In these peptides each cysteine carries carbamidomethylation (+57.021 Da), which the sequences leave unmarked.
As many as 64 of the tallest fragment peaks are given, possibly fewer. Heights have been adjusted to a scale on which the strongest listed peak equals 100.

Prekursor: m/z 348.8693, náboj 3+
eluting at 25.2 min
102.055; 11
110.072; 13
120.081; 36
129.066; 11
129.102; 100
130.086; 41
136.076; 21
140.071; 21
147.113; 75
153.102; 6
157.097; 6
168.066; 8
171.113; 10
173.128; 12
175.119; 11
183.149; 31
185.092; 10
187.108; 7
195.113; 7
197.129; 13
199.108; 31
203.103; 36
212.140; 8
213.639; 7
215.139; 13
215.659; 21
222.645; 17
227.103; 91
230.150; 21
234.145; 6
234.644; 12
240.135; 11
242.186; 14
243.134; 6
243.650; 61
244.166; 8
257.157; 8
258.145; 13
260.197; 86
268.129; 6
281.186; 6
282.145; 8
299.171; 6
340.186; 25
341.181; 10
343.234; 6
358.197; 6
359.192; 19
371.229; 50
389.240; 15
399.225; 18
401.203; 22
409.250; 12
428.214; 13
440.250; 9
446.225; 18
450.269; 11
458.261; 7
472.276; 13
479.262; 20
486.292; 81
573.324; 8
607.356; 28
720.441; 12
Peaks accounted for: [(129.10, "y1-H2O"), (130.09, "y1-NH3"), (147.11, "y1"), (244.17, "y2"), (341.18, "y3-H2O"), (359.19, "y3"), (472.28, "y4"), (486.29, "b5"), (573.32, "b6")]
Top candidate: LASTISIDPK [0.90]; alternatively TLAAAIDEIK [0.10]
PTMs: none
Calculated mass: 1043.5863 Da
Matched intensity: 26%
Backbone bonds with an ion: 5 of 9
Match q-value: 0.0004
Protein: Dystonin (DST, Q03001)

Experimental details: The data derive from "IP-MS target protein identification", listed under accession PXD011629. Recorded for this sample: material: SDS-PAGE gel band of immunoprecipitate; treatment: immunoprecipitation with monoclonal antibody; extract: antibody pull-down, in-gel digest. Peptides were produced with trypsin as the protease. Dissociation method: HCD.